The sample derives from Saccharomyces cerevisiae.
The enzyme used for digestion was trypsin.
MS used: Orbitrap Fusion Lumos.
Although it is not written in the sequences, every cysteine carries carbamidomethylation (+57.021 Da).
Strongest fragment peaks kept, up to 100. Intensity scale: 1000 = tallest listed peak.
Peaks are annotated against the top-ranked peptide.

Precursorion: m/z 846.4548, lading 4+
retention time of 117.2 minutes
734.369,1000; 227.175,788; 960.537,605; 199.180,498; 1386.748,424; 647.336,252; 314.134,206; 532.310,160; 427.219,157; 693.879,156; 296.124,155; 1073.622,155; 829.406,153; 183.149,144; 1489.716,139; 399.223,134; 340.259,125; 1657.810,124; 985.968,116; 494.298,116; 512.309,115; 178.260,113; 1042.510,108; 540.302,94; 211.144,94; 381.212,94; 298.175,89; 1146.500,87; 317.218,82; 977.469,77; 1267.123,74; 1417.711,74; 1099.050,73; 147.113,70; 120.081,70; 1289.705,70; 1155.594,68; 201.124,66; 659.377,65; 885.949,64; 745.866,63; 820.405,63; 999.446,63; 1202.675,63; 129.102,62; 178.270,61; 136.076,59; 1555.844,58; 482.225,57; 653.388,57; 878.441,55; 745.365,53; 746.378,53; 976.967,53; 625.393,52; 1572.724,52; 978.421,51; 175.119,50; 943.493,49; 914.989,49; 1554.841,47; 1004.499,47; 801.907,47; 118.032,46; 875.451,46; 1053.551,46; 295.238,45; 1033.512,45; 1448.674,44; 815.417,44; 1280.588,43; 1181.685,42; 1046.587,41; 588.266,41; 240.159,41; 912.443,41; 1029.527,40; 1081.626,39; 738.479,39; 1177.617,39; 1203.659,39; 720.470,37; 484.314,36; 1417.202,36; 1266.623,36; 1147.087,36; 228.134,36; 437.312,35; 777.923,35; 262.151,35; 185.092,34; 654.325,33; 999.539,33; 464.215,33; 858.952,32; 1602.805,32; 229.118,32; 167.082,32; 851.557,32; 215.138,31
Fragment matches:
m/z 147.113: y1 +K
m/z 317.218: y3 +GL
m/z 532.310: y5 +SQ
m/z 647.336: y6 +D
m/z 734.369: y7 +S
m/z 960.537: y9 +LI
m/z 1073.622: y10 +I
m/z 1289.705: y12 +SE
m/z 1386.748: y13 +P
m/z 693.879: y13 2+
m/z 1554.841: y15 +PA
m/z 777.923: y15 2+
m/z 1266.623: y23 2+
m/z 1417.202: y26 2+ +STI
m/z 227.175: b2 +II
m/z 340.259: b3 +I
m/z 437.312: b4 +P
m/z 738.479: b7 +IST
m/z 851.557: b8 +I
m/z 914.989: b16 2+
m/z 1155.594: b21 2+
m/z 129.102: y1-H2O
m/z 720.470: b7-H2O
m/z 1147.087: b21-NH3 2+
m/z 199.180: a2
m/z 167.082: internal PS-H2O
m/z 183.149: internal IP-CO
m/z 185.092: internal PS
m/z 201.124: internal IS
m/z 211.144: internal IP
m/z 215.138: internal TI
m/z 296.124: internal PSE-H2O
m/z 298.175: internal PIS
m/z 314.134: internal PSE
m/z 399.223: internal PIST
m/z 427.219: internal PSEI
m/z 482.225: internal PAPSE
m/z 512.309: internal PISTI
m/z 540.302: internal PSEIL
m/z 653.388: internal PSEILI
m/z 659.377: internal PISTIF
m/z 120.081: imm F
m/z 1267.123: y23 2+ isotope
m/z 1417.711: y26 2+ isotope
m/z 1555.844: y15 isotope
Rank 1: IIIPISTIFTDEKNDQPAPSEILISDSQGLK
Posterior probability: 0.99
Modifications: none | Chemical formula: C151H248N36O51 | Calculated mass: 3381.7919 Da | Mass error: -0.5 ppm | Explained intensity: 68% | Protein match: Uncharacterized membrane glycoprotein YNR066C (YNR066C, P53752) | Measured neutral mass: 3381.790 Da